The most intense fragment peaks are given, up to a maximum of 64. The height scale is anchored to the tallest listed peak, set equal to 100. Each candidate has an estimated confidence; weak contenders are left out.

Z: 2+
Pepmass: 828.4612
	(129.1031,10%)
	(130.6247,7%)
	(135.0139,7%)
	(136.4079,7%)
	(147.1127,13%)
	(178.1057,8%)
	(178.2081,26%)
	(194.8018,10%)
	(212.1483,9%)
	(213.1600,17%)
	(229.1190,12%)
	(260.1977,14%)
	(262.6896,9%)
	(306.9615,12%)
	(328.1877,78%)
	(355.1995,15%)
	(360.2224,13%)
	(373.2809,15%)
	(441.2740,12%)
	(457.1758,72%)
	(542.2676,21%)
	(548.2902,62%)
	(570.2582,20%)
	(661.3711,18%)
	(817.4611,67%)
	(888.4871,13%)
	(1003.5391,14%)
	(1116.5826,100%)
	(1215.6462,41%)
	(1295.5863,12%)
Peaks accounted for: 129.1031 y1-H2O+ | 147.1127 y1+ | 213.1600 int. VL | 229.1190 b2+ | 328.1877 b3+ | 360.2224 y4+ | 441.2740 b4+ | 548.2902 y6+ | 661.3711 y7+ | 817.4611 y9+ | 1116.5826 y12+ | 1215.6462 y13+
Candidate: LDVLVNNAGVIGMGGVK (prob. 0.99)
Modifications: none
Chemical formula: C72H126N20O22S
Monoisotopic mass: 1654.9076 Da
Precursor error: +0.1 ppm
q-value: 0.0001
Source protein: Uncharacterized protein LOC113499470 (LOC113499470, A0A7E5W5L5)
Stretches of unproven order: L1-D2, N6-A8, G9-V10, G12-M13, G14-V16

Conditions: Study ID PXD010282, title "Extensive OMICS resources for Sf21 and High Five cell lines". The study covers Spodoptera frugiperda and Trichoplusia ni. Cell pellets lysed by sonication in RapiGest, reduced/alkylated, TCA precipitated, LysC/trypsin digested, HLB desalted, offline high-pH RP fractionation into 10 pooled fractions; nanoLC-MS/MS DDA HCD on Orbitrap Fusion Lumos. Sample conditions: strain: High Five; material: cells; extract: tryptic peptides, high pH reversed-phase prefractionated; method: MaxQuant Andromeda peak list, HCD FTMS. The proteins were cleaved with trypsin. Processing: isotope clusters collapsed and converted to charge 1; other peaks left as measured.